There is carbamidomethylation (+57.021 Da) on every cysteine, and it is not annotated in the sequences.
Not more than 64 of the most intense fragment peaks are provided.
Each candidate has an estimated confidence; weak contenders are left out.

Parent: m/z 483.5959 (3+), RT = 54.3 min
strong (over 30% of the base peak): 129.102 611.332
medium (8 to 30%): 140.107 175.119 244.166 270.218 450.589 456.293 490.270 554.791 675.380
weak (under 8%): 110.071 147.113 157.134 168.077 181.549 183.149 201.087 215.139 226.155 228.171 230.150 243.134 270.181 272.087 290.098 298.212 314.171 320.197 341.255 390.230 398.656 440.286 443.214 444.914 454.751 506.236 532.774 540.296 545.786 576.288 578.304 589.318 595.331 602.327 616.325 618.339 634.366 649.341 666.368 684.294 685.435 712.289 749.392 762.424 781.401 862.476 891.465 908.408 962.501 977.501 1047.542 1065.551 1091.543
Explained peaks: y1 147.11, y2 244.17, y4 440.29, y6 634.37, y7 749.39, y8 862.48, y9 977.50, y10^2 532.77, y11^2 576.29, b2 298.21, y1-H2O 129.10, y2-H2O 226.16, a1 157.13, a2 270.22, H immonium 110.07
Peptide call: K[Propionyl]ISSDLDGHPVPK (prob. 40%)
Measured neutral mass: 1447.766 Da

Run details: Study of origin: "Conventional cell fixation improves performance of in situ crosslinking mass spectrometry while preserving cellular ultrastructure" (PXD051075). Organisms in this study: Escherichia coli and Homo sapiens. Recorded for this sample: strain: A549; material: cells; treatment: 4% formaldehyde fixation; dose: 1 mM labeling reagent; time: 30 min labeling; medium: Ham's F-12K with 10% FBS. For digestion, trypsin was used. For these measurements the instrument was Orbitrap Eclipse and fragmentation was done by HCD.